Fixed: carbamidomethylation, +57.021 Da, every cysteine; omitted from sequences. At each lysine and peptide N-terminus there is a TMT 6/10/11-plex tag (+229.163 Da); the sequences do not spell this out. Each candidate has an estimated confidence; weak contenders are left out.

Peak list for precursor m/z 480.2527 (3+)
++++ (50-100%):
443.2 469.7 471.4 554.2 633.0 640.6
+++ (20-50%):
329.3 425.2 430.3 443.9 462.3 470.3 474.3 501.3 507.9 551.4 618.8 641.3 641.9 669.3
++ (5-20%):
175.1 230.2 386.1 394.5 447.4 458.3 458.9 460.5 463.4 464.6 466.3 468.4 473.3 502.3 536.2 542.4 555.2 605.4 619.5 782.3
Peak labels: 175.1 y1 +R, 425.2 y3 +SY, 554.2 y4 +E, 669.3 y5 +D, 782.3 y6 +I, 469.7 y7^2 +R, 501.3 b3 +GVD, 329.3 b4^2 +R, 443.2 b6^2 +ID, 507.9 b7^2 +E, 551.4 b8^2 +S, 633.0 b9^2 +Y, 536.2 y4-18, 542.4 b8-18^2, 473.3 a3, 386.1 b2 or b5^2, 474.3 parent-18^3, 502.3 b3 iso1, 555.2 y4 iso1
Candidate: GVDRIDESYR
Certainty: very high, 99%
Mods: only the fixed ones
Formula: C58[13C]4H100N17[15N]O21
Calculated mass: 1437.7415 Da
Precursor error: -3.6 ppm
Cleavages seen: 7 of 9
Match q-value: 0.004
Residues whose order the peaks leave open: G1-D3

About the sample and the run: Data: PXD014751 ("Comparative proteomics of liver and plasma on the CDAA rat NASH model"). The analysed material came from Rattus norvegicus. Recorded for this sample: strain: Han Wistar (RjHan:WI); time: 12 weeks on diet; diet: CDAA and CSAA animals mixed in one TMT plex. Protein cleavage by trypsin. The spectra come from Orbitrap Fusion Lumos, and fragmentation was by CID. The fragment scans are low resolution (about ±0.5 m/z).